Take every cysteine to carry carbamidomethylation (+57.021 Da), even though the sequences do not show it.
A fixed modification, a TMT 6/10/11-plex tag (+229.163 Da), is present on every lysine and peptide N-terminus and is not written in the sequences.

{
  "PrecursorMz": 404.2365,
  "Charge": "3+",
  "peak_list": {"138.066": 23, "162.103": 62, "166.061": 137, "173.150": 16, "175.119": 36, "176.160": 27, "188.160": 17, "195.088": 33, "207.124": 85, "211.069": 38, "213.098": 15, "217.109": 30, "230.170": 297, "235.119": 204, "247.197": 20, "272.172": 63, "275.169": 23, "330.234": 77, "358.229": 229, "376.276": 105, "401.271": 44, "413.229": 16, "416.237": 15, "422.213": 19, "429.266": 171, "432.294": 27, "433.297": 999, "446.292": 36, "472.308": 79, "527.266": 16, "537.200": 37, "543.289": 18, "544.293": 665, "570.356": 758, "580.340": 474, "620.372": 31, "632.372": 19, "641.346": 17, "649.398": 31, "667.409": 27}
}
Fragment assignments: y_1 +K at 376.276, y_2 +G at 433.297, y_3 +H at 570.356, y_4 +P at 667.409, b_1 +Q at 358.229, b_2 +A at 429.266, b_3 +D at 544.293, b_4 +P at 641.346, y_4-H2O at 649.398, b_3-NH3 at 527.266, a_1 at 330.234, a_2 at 401.271, int. HG at 195.088, int. PH-CO at 207.124, int. PH at 235.119, intact tag at 230.170
What it could be:
#1 QADPHGK - 99%
Formula: C47[13C]8H89N13[15N]2O15
Calculated monoisotopic mass: 1209.6872 Da
Mass error: +0.4 ppm
Share of listed intensity explained: 75%
Backbone bonds with an ion: 6 of 6

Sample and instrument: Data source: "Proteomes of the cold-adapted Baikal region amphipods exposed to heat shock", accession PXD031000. Sample conditions: organism: Eulimnogammarus cyaneus; material: whole body; mixed conditions: heat shock (24.6 °C, 24 h), control 6 °C before and after exposition, pooled reference. Digestion was done with trypsin. Recorded on Q Exactive. Note that fragments of known charge are reported as if singly charged.